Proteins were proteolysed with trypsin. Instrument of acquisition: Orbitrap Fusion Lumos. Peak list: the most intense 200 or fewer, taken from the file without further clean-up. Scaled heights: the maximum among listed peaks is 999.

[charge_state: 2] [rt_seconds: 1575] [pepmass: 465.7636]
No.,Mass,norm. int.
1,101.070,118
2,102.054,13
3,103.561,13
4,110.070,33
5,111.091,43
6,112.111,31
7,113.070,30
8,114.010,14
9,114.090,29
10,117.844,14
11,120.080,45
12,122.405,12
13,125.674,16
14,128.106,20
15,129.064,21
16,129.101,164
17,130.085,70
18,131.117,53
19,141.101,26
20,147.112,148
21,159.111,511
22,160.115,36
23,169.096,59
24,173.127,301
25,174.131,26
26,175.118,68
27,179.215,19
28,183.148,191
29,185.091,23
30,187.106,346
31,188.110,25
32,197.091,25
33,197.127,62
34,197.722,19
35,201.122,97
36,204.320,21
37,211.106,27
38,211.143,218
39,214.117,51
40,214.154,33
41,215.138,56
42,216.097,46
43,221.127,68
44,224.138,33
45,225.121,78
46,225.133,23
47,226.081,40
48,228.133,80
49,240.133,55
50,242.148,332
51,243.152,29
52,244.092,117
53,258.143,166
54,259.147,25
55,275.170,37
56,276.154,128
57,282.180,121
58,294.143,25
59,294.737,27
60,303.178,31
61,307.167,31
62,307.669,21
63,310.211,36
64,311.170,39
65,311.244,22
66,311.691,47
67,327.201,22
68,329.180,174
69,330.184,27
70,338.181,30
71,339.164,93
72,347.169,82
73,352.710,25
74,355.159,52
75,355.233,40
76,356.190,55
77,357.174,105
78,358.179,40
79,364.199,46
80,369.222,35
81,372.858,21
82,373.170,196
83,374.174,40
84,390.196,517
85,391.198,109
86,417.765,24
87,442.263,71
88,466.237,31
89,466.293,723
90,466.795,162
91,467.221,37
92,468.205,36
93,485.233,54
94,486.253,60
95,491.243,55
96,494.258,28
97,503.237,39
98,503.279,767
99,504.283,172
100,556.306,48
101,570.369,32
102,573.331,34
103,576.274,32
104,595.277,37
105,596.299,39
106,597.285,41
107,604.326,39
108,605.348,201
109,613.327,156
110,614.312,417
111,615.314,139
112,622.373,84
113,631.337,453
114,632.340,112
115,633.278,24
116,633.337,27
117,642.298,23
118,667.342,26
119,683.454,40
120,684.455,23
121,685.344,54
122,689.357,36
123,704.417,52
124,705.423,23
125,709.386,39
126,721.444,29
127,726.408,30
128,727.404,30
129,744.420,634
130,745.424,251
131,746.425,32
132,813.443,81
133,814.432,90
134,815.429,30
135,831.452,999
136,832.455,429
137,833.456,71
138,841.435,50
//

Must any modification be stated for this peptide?
None to report.

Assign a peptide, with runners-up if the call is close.
VSLQLNEK 99%

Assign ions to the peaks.
147.112 [y1 +K], 276.154 [y2 +E], 390.196 [y3 +N], 503.279 [y4 +L], 631.337 [y5 +Q], 744.420 [y6 +L], 831.452 [y7 +S], 187.106 [b2 +VS], 129.101 [y1-18], 130.085 [y1-17], 258.143 [y2-18], 373.170 [y3-17], 486.253 [y4-17], 613.327 [y5-18], 614.312 [y5-17], 307.167 [y5-18^2], 726.408 [y6-18], 364.199 [y6-17^2], 813.443 [y7-18], 814.432 [y7-17], 169.096 [b2-18], 282.180 [b3-18], 159.111 [a2], 173.127 [internal SL-28], 201.122 [internal SL], 214.154 [internal LQ-28], 216.097 [internal NE-28], 226.081 [internal NE-18], 228.133 [internal LN], 242.148 [internal LQ], 244.092 [internal NE], 311.170 [internal SLQ-18], 329.180 [internal SLQ], 339.164 [internal LNE-18], 355.233 [internal LQL], 356.190 [internal QLN], 357.174 [internal LNE], 442.263 [internal SLQL], 485.233 [internal QLNE], 101.070 [immonium Q], 102.054 [immonium E], 160.115 [a2 iso1], 174.131 [internal SL-28 iso1], 188.110 [b2 iso1], 243.152 [internal LQ iso1], 259.147 [y2-18 iso1], 307.669 [y5-18^2 iso1], 330.184 [internal SLQ iso1], 358.179 [internal LNE iso1], 374.174 [y3-17 iso1], 391.198 [y3 iso1], 504.283 [y4 iso1], 615.314 [y5-17 iso1], 632.340 [y5 iso1], 745.424 [y6 iso1], 746.425 [y6 iso2], 815.429 [y7-17 iso1], 832.455 [y7 iso1], 833.456 [y7 iso2]

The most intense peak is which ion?
Ion y7 is the peak at m/z 831.452: the last 7 residues (SLQLNEK), charge 1+.

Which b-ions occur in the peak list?
b2.